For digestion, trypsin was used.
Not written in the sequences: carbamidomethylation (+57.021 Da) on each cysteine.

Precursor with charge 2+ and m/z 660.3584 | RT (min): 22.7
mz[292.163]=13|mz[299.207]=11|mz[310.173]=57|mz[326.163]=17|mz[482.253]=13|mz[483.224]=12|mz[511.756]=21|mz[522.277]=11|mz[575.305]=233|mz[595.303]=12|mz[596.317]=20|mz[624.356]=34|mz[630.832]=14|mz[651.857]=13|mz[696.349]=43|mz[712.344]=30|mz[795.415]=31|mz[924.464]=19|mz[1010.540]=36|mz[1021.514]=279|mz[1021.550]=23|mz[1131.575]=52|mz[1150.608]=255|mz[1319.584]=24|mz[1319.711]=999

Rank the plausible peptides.
AVKPEVTLGDYK
Conf.: 99%
Other possibilities: none

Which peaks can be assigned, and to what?
292.163 -> y2-H2O, 299.207 -> b3, 310.173 -> y2, 575.305 -> y10++, 595.303 -> y5, 696.349 -> y6, 795.415 -> y7, 924.464 -> y8, 1010.540 -> b10, 1021.514 -> y9, 1319.711 -> precursor